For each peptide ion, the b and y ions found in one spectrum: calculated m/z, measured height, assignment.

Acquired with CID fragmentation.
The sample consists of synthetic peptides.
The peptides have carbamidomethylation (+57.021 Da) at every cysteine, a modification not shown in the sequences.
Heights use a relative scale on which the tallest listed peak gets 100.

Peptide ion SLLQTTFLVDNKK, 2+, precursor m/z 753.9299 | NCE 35
653.872 | 100 <y11²⁺>; 1065.594 | 60 <y9>; 964.546 | 43 <y8>; 504.278 | 41 <y4>; 863.499 | 30 <y7>;
716.430 | 26 <y6>; 603.346 | 25 <y5>; 1193.652 | 25 <y10>; 389.251 | 19 <y3>; 597.330 | 18 <y10²⁺>;
710.414 | 16 <y12²⁺>; 1003.582 | 16 <b9>; 644.361 | 11 <b6>; 314.207 | 9 <b3>; 543.314 | 7 <b5>;
904.514 | 7 <b8>; 1306.737 | 7 <y11>; 442.266 | 6 <b4>; 680.877 | 6 <b12²⁺>; 791.430 | 5 <b7>;
1118.609 | 5 <b10>; 1360.747 | 5 <b12>; 358.719 | 4 <y6²⁺>; 533.301 | 3 <y9²⁺>; 275.208 | 2 <y2>;
482.777 | 2 <y8²⁺>; 1232.652 | 2 <b11>

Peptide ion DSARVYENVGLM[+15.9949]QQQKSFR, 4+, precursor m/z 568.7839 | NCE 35
619.819 | 100 <y10²⁺>; 517.749 | 17 <b9²⁺>; 534.766 | 14 <y8²⁺>; 413.549 | 8 <y10³⁺>; 468.215 | 6 <b8²⁺>;
546.259 | 6 <b10²⁺>; 669.353 | 6 <y11²⁺>; 726.375 | 6 <y12²⁺>; 935.422 | 6 <b8>; 591.308 | 5 <y9²⁺>;
690.690 | 4 <y17³⁺>; 446.571 | 3 <y11³⁺>; 484.586 | 3 <y12³⁺>; 394.541 | 2 <y9³⁺>; 411.193 | 2 <b7²⁺>;
461.249 | 2 <y7²⁺>; 529.273 | 2 <b5>; 621.972 | 2 <b16³⁺>; 650.983 | 2 <b17³⁺>; 676.319 | 2 <b12²⁺>;
692.336 | 2 <b6>; 790.896 | 2 <y13²⁺>; 821.379 | 2 <b7>; 1034.490 | 2 <b9>; 333.190 | 1 <y5²⁺>;
602.801 | 1 <b11²⁺>; 667.011 | 1 <y16³⁺>; 719.701 | 1 <y18³⁺>

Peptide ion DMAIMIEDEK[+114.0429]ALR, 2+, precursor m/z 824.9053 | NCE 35
974.490 | 100 <y7>; 1218.615 | 95 <y9>; 1087.574 | 75 <y8>; 845.448 | 41 <y6>; 318.112 | 39 <b3>;
562.236 | 34 <b5>; 767.392 | 29 <y12²⁺>; 666.353 | 28 <y10²⁺>; 431.196 | 26 <b4>; 730.421 | 24 <y5>;
601.378 | 20 <y4>; 701.872 | 20 <y11²⁺>; 675.320 | 19 <b6>; 1474.692 | 15 <b12>; 359.240 | 14 <y3>;
804.363 | 12 <b7>; 544.291 | 11 <y8²⁺>; 609.811 | 11 <y9²⁺>; 247.075 | 9 <b2>; 1048.433 | 9 <b9>;
1290.570 | 9 <b10>; 1331.699 | 9 <y10>; 288.203 | 7 <y2>; 919.390 | 6 <b8>; 1361.608 | 6 <b11>;
487.749 | 2 <y7²⁺>; 1402.736 | 2 <y11>; 645.789 | 1 <b10²⁺>

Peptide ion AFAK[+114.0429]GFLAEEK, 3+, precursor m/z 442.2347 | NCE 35
553.796 | 100 <y9²⁺>; 476.235 | 44 <y4>; 589.309 | 26 <b5>; 425.235 | 22 <b7²⁺>; 219.113 | 16 <b2>;
368.692 | 16 <b6²⁺>; 295.158 | 13 <b5²⁺>; 518.277 | 12 <y8²⁺>; 405.198 | 8 <y3>; 736.388 | 8 <y6>;
589.796 | 7 <b10²⁺>; 290.150 | 5 <b3>; 627.330 | 5 <y10²⁺>; 238.621 | 4 <y4²⁺>; 532.288 | 4 <b4>;
793.409 | 4 <y7>; 266.648 | 3 <b4²⁺>; 276.155 | 3 <y2>; 397.208 | 3 <y7²⁺>; 460.753 | 3 <b8²⁺>;
849.462 | 1 <b7>

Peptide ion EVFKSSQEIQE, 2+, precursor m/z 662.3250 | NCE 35
1048.531 | 100 <b9>; 588.798 | 69 <b10²⁺>; 276.119 | 61 <y2>; 935.447 | 31 <b8>; 806.404 | 28 <b7>;
524.769 | 26 <b9²⁺>; 518.246 | 21 <y4>; 820.368 | 21 <y7>; 389.203 | 16 <y3>; 948.463 | 15 <y8>;
548.269 | 13 <y9²⁺>; 1095.532 | 12 <y9>; 504.282 | 11 <b4>; 1176.589 | 11 <b10>; 646.304 | 10 <y5>;
678.346 | 8 <b6>; 733.336 | 5 <y6>; 229.118 | 4 <b2>; 376.187 | 4 <b3>; 474.735 | 4 <y8²⁺>;
468.227 | 3 <b8²⁺>; 591.314 | 3 <b5>

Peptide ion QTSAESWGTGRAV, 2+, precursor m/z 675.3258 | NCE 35
560.315 | 100 <y6>; 581.268 | 75 <b11²⁺>; 616.786 | 61 <b12²⁺>; 833.426 | 54 <y8>; 962.469 | 34 <y9>;
746.394 | 31 <y7>; 402.246 | 27 <y4>; 503.294 | 24 <y5>; 790.337 | 21 <b7>; 611.297 | 17 <y12²⁺>;
1033.506 | 15 <y10>; 517.225 | 14 <b5>; 1120.538 | 13 <y11>; 948.406 | 11 <b9>; 604.257 | 10 <b6>;
1161.528 | 10 <b11>; 345.224 | 7 <y3>; 388.183 | 6 <b4>; 847.358 | 6 <b8>; 1005.427 | 4 <b10>;
317.146 | 3 <b3>; 481.738 | 3 <y9²⁺>; 230.114 | 1 <b2>; 373.701 | 1 <y7²⁺>; 1232.565 | 1 <b12>

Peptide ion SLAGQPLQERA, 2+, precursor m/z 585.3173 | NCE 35
713.394 | 100 <y6>; 540.793 | 34 <b10²⁺>; 485.259 | 26 <y9²⁺>; 541.801 | 26 <y10²⁺>; 457.241 | 21 <b5>;
898.474 | 16 <y8>; 969.511 | 14 <y9>; 554.293 | 13 <b6>; 503.257 | 10 <y4>; 375.199 | 7 <y3>;
795.436 | 7 <b8>; 841.453 | 7 <y7>; 201.123 | 6 <b2>; 272.160 | 6 <b3>; 667.377 | 6 <b7>;
329.182 | 4 <b4>; 616.341 | 4 <y5>; 246.156 | 3 <y2>; 357.201 | 3 <y6²⁺>; 421.230 | 3 <y7²⁺>;
449.741 | 3 <y8²⁺>; 924.479 | 2 <b9>

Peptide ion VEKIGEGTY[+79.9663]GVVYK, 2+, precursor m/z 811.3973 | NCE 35
1152.497 | 100 <y10>; 697.342 | 86 <y12²⁺>; 966.433 | 60 <y8>; 1265.581 | 43 <y11>; 470.297 | 38 <b4>;
1312.618 | 26 <b12>; 656.361 | 24 <b6>; 1213.550 | 15 <b11>; 310.176 | 13 <y2>; 761.863 | 11 <y13²⁺>;
1475.682 | 10 <b13>; 409.245 | 9 <y3>; 357.213 | 8 <b3>; 738.345 | 7 <b13²⁺>; 909.412 | 7 <y7>;
527.319 | 6 <b5>; 565.334 | 5 <y5>; 713.383 | 5 <b7>; 1057.460 | 5 <b9>; 1095.476 | 5 <y9>;
529.234 | 4 <b9²⁺>; 633.294 | 4 <y11²⁺>; 548.242 | 3 <y9²⁺>; 1114.482 | 3 <b10>; 508.313 | 2 <y4>;
557.744 | 2 <b10²⁺>; 607.279 | 2 <b11²⁺>; 1393.676 | 2 <y12>; 455.210 | 1 <y7²⁺>; 483.720 | 1 <y8²⁺>

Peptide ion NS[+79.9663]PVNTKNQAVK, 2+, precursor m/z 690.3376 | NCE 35
549.817 | 100 <y10²⁺>; 633.316 | 100 <y11²⁺>; 559.320 | 11 <y5>; 902.505 | 7 <y8>; 788.462 | 6 <y7>;
1098.627 | 4 <y10>; 1233.562 | 4 <b11>; 478.170 | 3 <b4>; 592.213 | 3 <b5>; 246.181 | 2 <y2>;
317.218 | 2 <y3>; 445.277 | 2 <y4>; 451.756 | 2 <y8²⁺>; 617.285 | 2 <b11²⁺>; 282.049 | 1 <b2>;
567.751 | 1 <b10²⁺>; 821.355 | 1 <b7>; 1001.574 | 1 <y9>; 1134.494 | 1 <b10>